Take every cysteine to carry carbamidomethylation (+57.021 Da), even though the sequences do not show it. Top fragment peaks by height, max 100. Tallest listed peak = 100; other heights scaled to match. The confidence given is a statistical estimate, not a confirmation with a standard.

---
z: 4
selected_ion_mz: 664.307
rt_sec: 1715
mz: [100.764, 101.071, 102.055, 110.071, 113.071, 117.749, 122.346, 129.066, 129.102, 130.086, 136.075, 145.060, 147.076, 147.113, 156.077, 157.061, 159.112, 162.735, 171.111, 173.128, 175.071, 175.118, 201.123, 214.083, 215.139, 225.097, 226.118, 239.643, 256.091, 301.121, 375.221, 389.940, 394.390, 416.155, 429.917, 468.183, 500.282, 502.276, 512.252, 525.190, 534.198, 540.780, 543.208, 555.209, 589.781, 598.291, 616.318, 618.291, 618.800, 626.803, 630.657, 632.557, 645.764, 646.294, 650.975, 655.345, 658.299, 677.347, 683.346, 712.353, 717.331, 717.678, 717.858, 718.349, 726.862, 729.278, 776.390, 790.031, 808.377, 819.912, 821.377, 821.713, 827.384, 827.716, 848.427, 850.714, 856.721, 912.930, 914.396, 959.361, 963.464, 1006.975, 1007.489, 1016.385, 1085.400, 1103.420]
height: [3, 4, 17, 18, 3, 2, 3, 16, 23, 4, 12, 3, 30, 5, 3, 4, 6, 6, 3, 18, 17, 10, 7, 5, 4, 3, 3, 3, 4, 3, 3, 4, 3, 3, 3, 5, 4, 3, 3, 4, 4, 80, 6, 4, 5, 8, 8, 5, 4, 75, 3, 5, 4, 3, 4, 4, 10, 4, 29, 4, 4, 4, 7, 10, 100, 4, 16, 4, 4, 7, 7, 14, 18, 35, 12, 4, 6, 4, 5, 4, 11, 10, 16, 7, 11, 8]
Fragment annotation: 175.118 = y1, 512.252 = y4, 540.780 = y9^2, 598.291 = y10^2, 626.803 = y11^2, 683.346 = y12^2, 726.862 = y13^2, 776.390 = y14^2, 819.912 = y15^2, 848.427 = y16^2, 912.930 = y17^2, 963.464 = y18^2, 1006.975 = y19^2, 808.377 = y23^3, 175.071 = b2, 729.278 = b8, 959.361 = b10, 1016.385 = b11, 1103.420 = b12, 589.781 = y10-NH3^2, 618.291 = y11-NH3^2, 717.858 = y13-H2O^2, 718.349 = y13-NH3^2, 157.061 = b2-H2O, 214.083 = b3-H2O, 1085.400 = b12-H2O, 543.208 = b12-H2O^2, 147.076 = a2, 145.060 = internal SG, 171.111 = internal LG, 173.128 = internal SL-CO, 201.123 = internal SL, 225.097 = internal HS, 101.071 = imm(Q), 102.055 = imm(E), 110.071 = imm(H), 136.075 = imm(Y)
Best match: SSGGSEHSTEGSVSLGDGQLNRYSSR
Conf.: confident, 99%
PTMs: none; Theoretical neutral mass: 2653.1964 Da; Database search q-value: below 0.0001; From protein: La-related protein 4 (LARP4, Q71RC2); Position in protein: 381-406; Species: Homo sapiens; Residues whose order the peaks leave open: G4-H7, G18-R22, Y23-S25

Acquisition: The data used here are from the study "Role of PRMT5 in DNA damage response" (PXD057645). organism=Homo sapiens. Conditions of this sample: treatment: untreated. Proteins were subjected to digestion with trypsin. The instrument in this experiment was Orbitrap Exploris 240; ions were fragmented by HCD.